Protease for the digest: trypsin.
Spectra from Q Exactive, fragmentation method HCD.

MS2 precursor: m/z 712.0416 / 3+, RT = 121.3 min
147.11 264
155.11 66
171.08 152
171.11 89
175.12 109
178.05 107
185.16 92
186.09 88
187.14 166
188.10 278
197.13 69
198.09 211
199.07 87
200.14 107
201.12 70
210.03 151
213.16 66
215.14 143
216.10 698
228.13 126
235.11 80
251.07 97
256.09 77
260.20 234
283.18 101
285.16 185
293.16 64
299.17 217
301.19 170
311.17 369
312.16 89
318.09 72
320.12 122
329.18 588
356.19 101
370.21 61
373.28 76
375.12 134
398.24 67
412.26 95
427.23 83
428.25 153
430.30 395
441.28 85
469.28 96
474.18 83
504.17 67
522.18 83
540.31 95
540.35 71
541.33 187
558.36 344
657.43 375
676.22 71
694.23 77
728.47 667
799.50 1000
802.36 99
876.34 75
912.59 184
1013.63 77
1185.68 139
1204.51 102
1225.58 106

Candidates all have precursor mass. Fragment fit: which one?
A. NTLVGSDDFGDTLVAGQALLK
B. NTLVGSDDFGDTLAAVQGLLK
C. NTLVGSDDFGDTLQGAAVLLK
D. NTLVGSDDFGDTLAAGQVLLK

It is B, NTLVGSDDFGDTLAAVQGLLK. b and y ions matched: 12 for A, 16 for B, 12 for C and 14 for D.

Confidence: almost certain
Peak labels:
y1 147.11
internal-AV 171.11
internal-LV-CO 185.16
internal-QG 186.09
y3++ 187.14
a2 188.10
internal-TL-H2O 197.13
b2-H2O 198.09
b2-NH3 199.07
internal-VQ-CO 200.14
internal-LV 213.16
internal-TL 215.14
b2 216.10
internal-VQ 228.13
y2 260.20
internal-VQG 285.16
internal-AVQ 299.17
a3 301.19
b3-H2O 311.17
b3-NH3 312.16
internal-SDD 318.09
internal-DFG 320.12
b3 329.18
internal-AVQG 356.19
internal-AAVQ 370.21
y3 373.28
internal-GSDD 375.12
internal-VQGL 398.24
internal-QGLL 412.26
b4 428.25
y4 430.30
y5-NH3 541.33
y5 558.36
y6 657.43
y7 728.47
y8 799.50
b8 802.36
y9 912.59
y10 1013.63
y12 1185.68
b12-H2O 1204.51